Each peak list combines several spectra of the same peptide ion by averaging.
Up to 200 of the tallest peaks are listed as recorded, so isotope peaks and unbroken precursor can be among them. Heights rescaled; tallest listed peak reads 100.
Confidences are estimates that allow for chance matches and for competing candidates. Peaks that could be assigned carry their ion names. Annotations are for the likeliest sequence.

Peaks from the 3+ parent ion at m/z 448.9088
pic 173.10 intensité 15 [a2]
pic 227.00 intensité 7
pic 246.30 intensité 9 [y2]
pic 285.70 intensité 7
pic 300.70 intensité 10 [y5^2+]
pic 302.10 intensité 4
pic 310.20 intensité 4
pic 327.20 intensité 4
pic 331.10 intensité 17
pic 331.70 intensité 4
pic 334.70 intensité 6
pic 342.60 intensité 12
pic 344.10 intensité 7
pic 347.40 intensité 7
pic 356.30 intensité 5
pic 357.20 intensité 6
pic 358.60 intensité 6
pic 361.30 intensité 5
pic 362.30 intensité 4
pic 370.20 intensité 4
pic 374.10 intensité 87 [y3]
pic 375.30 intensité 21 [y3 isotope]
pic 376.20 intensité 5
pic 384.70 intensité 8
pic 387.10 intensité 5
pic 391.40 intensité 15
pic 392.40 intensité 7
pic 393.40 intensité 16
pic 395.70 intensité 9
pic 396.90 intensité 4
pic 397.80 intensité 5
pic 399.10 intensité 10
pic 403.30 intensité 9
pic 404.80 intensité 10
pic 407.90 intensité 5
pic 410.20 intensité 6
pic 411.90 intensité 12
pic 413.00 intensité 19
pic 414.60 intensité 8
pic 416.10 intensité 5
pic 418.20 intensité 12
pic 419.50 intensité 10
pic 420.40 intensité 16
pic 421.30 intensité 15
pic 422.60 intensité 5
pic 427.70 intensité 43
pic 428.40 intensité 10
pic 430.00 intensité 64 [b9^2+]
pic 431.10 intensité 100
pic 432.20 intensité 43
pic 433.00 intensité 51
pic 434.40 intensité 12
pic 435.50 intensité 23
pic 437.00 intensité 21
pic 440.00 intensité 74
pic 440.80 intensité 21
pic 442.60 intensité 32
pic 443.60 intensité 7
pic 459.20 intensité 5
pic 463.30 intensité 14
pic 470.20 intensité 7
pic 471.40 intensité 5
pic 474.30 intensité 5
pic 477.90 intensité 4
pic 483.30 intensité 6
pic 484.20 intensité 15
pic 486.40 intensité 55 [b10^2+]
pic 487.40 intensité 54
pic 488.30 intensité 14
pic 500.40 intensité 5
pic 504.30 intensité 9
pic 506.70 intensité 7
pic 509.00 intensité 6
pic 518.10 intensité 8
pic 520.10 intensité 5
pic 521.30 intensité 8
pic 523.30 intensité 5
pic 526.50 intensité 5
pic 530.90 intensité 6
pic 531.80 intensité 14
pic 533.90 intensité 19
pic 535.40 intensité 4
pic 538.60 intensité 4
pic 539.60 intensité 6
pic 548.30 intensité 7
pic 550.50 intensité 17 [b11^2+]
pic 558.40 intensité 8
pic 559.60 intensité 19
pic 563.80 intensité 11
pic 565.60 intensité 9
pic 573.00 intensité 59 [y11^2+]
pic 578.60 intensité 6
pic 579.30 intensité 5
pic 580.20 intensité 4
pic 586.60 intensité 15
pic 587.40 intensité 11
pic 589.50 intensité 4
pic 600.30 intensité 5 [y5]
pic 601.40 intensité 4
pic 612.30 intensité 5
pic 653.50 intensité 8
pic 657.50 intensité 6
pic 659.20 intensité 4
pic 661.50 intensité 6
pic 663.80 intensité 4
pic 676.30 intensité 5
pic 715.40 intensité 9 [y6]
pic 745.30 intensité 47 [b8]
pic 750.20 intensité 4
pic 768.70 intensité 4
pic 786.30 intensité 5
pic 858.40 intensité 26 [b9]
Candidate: SIDGSVADLIQAR
Certainty: 0.99
Close rivals: none in contention
PTMs: none; Calculated monoisotopic mass: 1343.7045 Da; Intensity explained: 27%; Cleavages seen: 6 of 12; Taxon: Schizosaccharomyces pombe

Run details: The sample under study is from Schizosaccharomyces pombe. Tandem mass spectra were obtained by CID. The fragment scans are low resolution (about ±0.5 m/z).